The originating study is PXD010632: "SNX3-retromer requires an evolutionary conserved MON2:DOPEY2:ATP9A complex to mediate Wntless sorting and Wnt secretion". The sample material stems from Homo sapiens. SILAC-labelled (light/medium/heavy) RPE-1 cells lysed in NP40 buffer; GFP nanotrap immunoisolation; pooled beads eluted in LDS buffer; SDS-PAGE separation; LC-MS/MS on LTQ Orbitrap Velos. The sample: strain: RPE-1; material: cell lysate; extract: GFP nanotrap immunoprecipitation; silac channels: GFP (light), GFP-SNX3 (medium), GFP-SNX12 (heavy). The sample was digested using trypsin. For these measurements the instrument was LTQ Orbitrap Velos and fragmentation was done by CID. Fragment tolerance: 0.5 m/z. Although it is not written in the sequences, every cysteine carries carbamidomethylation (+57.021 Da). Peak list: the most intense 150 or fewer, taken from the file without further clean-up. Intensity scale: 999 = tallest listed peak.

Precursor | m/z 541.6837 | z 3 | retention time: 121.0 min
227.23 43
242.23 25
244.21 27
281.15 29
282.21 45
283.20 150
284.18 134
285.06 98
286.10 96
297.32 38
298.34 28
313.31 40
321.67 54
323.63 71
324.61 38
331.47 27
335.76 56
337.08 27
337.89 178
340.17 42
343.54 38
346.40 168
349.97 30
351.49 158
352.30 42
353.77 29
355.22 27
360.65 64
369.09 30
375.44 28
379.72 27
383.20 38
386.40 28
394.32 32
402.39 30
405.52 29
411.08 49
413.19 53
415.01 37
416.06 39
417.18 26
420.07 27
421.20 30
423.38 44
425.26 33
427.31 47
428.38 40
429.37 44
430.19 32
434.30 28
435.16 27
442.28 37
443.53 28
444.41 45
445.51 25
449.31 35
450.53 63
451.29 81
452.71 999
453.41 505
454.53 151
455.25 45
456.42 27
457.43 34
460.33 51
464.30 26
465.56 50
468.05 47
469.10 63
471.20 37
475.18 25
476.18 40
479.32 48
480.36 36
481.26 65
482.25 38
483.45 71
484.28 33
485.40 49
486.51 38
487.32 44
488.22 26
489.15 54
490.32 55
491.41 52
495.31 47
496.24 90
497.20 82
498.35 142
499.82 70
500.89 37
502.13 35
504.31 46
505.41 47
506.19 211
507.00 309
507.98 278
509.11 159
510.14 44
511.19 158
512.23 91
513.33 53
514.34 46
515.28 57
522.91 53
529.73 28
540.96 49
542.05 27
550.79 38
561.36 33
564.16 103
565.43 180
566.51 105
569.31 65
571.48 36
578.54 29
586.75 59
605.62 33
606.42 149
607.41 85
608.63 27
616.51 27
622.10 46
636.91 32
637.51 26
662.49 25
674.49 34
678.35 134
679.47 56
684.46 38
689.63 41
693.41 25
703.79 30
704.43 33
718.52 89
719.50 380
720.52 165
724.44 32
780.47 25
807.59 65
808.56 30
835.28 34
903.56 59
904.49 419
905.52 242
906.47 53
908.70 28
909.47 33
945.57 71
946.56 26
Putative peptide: LK(+4.03)VNFLPEIITLSK(+4.03)
Confidence: 0.99
Modified residues: a SILAC label on K2 and a SILAC label on K14; Cleavages seen: 5 of 13
Peak labels:
565.43  y5+
283.20  y5++
678.35  y6+
807.59  y7+
904.49  y8+
452.71  y8++
606.42  b5+
719.50  b6+
945.57  b8+
351.49  y3+ or b6-H2O++
679.47  y6+ isotope
720.52  b6+ isotope
808.56  y7+ isotope
905.52  y8+ isotope
946.56  b8+ isotope